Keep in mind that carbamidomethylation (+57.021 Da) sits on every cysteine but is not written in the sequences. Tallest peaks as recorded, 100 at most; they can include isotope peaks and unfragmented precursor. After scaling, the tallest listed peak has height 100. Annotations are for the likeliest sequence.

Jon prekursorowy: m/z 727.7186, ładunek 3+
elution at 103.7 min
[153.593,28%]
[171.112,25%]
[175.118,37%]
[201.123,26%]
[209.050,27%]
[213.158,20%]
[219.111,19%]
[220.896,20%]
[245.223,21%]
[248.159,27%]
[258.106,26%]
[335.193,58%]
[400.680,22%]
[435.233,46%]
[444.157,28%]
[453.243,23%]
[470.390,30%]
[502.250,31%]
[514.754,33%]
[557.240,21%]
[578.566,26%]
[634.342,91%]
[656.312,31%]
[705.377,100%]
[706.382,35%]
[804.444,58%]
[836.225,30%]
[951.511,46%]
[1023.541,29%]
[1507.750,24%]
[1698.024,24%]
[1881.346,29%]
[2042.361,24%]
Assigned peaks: y2 = 248.159, y3 = 335.193, y6 = 634.342, y7 = 705.377, y8 = 804.444, y9 = 951.511, b2 = 171.112, b6-H2O = 656.312, internal-IS = 201.123, internal-AF = 219.111, internal-AGE = 258.106, y7 iso1 = 706.382
Plausible peptides:
1. VACETILTTGIAFVAGEISTK, probability 0.90
Elemental formula: C96H161N23O32S; Calculated mass: 2180.1399 Da; Mass error: -2.7 ppm; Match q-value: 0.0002; Observed mass: 2180.134 Da; Residues the ladder does not order: V1-A2, C3-A12, G16-I18, T20-K21

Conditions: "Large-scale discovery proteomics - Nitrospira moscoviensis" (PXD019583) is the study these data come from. The sample comes from Nitrospira moscoviensis. Conditions of this sample: run type: fraction series; strain: M-1; genome: NZ_CP011801.1; material: cells; medium: NOB mineral salts medium with nitrite; setting: membrane bioreactor, steady state; extract: soluble protein fraction, high pH reversed-phase fractionated; fraction: high pH fraction 7. The enzyme used for digestion was trypsin. Measured on Q Exactive.